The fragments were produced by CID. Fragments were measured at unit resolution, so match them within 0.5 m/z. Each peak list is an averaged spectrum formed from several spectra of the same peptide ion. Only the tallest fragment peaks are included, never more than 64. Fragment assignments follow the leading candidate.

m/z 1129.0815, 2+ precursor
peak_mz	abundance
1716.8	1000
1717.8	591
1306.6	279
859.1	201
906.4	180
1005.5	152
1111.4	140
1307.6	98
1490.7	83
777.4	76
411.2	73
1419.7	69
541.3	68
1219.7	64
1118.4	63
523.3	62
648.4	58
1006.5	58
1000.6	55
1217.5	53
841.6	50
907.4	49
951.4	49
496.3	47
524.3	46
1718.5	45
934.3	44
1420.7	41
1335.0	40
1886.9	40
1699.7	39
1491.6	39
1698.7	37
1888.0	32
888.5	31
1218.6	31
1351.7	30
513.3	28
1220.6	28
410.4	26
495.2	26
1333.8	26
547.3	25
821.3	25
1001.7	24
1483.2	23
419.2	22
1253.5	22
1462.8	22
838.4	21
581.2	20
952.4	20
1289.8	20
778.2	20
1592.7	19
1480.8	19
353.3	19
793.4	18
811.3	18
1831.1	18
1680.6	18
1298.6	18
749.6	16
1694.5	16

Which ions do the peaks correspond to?
419.2 is y(4), 547.3 is y(5) +Q, 648.4 is y(6) +T, 777.4 is y(7) +E, 906.4 is y(8) +E, 1005.5 is y(9) +V, 1118.4 is y(10) +L, 1219.7 is y(11) +T, 1306.6 is y(12) +S, 1419.7 is y(13) +I, 1490.7 is y(14) +A, 1716.8 is y(16) +PE, 859.1 is y(16)^2+, 1886.9 is y(18) +GI, 1000.6 is y(19)^2+ +L, 541.3 is b(5), 838.4 is b(8) +PEA, 951.4 is b(9) +I, 1351.7 is b(13), 1480.8 is b(14) +E, 888.5 is y(8)-H2O, 411.2 is b(4)-NH3, 523.3 is b(5)-H2O, 821.3 is b(8)-NH3, 1333.8 is b(13)-H2O, 1462.8 is b(14)-H2O, 1592.7 is b(15)-NH3, 513.3 is a(5), 907.4 is y(8) iso1, 952.4 is b(9) iso1, 1006.5 is y(9) iso1, 1220.6 is y(11) iso1, 1307.6 is y(12) iso1, 1420.7 is y(13) iso1, 1491.6 is y(14) iso1, 1717.8 is y(16) iso1, 1888.0 is y(18) iso1

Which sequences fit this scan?
QELGIPEAISTLVEETQNASK, probability 0.99

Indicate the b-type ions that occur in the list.
b5, b8, b9, b13 and b14.

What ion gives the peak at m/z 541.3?
The signal at m/z 541.3 corresponds to b(5), namely the first 5 residues (QELGI), charge 1+.

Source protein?
Cytosine-containing mismatch-binding protein 1 (cmb1, Q10241), residues 145 to 165.

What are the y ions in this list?
y4, y5, y6, y7, y8, y9, y10, y11, y12, y13, y14, y16, y18 and y19.